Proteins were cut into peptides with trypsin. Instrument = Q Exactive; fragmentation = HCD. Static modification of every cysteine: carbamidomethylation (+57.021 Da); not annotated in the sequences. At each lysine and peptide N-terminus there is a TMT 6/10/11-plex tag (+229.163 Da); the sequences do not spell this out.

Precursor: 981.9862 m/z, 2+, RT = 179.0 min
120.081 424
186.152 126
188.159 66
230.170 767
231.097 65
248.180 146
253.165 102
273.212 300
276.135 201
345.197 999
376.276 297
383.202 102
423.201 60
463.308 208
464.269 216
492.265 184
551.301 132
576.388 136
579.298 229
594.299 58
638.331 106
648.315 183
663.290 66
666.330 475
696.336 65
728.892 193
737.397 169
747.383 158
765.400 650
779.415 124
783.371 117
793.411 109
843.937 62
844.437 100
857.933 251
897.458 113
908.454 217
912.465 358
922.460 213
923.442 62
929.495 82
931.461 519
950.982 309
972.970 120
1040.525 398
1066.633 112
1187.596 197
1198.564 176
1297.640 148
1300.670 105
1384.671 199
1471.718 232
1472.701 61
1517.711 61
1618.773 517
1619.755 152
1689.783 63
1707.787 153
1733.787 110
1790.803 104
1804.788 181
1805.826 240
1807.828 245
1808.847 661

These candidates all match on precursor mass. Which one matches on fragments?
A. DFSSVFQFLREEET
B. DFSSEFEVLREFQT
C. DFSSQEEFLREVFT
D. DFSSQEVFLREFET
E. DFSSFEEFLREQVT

Selected: A, DFSSVFQFLREEET. Matched ions (b and y): 20 for A, 10 for B, 11 for C, 12 for D and 9 for E.

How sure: 0.99
Peaks accounted for:
* 120.081 = immonium F
* 230.170 = tag ion
* 231.097 = y2-H2O
* 276.135 = int(FQ)
* 345.197 = b1
* 423.201 = int(FQF)
* 464.269 = a2
* 492.265 = b2
* 551.301 = a3
* 579.298 = b3
* 638.331 = a4
* 648.315 = b4-H2O
* 663.290 = y5
* 666.330 = b4
* 728.892 = b10²⁺
* 737.397 = a5
* 747.383 = b5-H2O
* 765.400 = b5
* 793.411 = b11²⁺
* 857.933 = b12²⁺
* 912.465 = b6
* 922.460 = b13²⁺
* 923.442 = y7
* 972.970 = precursor-H2O²⁺
* 1040.525 = b7
* 1187.596 = b8
* 1198.564 = y9
* 1297.640 = y10
* 1300.670 = b9
* 1384.671 = y11
* 1471.718 = y12
* 1618.773 = y13